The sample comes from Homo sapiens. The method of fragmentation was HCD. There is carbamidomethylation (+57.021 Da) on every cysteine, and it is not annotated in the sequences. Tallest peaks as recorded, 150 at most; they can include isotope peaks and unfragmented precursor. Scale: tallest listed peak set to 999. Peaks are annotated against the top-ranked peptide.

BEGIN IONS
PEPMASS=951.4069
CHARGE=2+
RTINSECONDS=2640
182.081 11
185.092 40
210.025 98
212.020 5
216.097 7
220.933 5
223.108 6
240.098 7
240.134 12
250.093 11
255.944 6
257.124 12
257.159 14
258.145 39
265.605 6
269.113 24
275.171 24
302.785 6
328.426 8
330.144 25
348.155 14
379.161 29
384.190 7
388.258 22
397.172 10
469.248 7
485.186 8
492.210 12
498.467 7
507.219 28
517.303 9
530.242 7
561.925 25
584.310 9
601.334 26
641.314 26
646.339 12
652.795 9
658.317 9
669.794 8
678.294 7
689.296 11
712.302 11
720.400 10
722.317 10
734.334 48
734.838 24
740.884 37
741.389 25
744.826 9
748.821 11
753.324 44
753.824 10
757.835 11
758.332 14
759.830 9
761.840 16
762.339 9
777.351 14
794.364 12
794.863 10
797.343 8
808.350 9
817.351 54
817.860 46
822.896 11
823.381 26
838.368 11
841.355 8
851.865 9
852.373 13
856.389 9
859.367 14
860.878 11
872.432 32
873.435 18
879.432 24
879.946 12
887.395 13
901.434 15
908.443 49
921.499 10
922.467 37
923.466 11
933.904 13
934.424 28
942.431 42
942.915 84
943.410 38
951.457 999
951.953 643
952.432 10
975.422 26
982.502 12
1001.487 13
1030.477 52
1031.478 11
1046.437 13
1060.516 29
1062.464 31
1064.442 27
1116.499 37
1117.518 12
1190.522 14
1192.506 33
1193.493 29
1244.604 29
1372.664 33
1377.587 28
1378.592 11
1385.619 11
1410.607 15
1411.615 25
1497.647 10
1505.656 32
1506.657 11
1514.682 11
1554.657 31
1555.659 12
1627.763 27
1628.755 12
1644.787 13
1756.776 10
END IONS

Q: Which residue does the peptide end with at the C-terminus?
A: Tyrosine, symbol Y.

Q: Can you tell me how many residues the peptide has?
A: 17 residues.

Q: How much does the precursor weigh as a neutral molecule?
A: With 1.00728 as the proton mass, (m/z − 1.00728) × 2 = 1900.799 Da.

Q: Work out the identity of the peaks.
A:
y(1) +Y: 182.081
y(2) +S: 269.113
y(3) +Q: 397.172
y(7): 838.368
y(8) +H: 975.422
y(9) +S: 1062.464
y(10) +Q: 1190.522
y(12) +GY: 1410.607
y(13) +S: 1497.647
y(14) +G: 1554.657
y(15)++ +Y: 859.367
b(2) +PS: 185.092
b(3) +Y: 348.155
b(5) +GS: 492.210
b(7) +GY: 712.302
b(10) +QSH: 1064.442
b(11) +Q: 1192.506
b(13) +GQ: 1377.587
b(13)++: 689.296
b(14) +Q: 1505.656
b(14)++: 753.324
b(15)++ +Q: 817.351
b(16)++ +S: 860.878
y(3)-H2O: 379.161
y(4)-H2O: 507.219
b(3)-H2O: 330.144
b(10)-H2O: 1046.437
b(15)-H2O++: 808.350
b(16)-H2O++: 851.865
b(14)++ isotope: 753.824
b(15)++ isotope: 817.860
b(16)-H2O++ isotope: 852.373
b(13) isotope: 1378.592
y(12) isotope: 1411.615
b(14) isotope: 1506.657
y(14) isotope: 1555.659

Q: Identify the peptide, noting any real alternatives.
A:
1. PSYGSGYQSHQGQQQSY (confidence 0.99)

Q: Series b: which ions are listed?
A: b2, b3, b5, b7, b10, b11, b13, b14, b15 and b16.

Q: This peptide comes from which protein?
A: Interleukin enhancer-binding factor 3 (ILF3, Q12906), residues 743 to 759.

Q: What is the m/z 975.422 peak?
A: The peak at m/z 975.422 belongs to y(8), i.e. the last 8 residues (HQGQQQSY), charge 1+.

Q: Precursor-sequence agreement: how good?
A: Computed m/z 951.4061, giving +0.9 ppm error.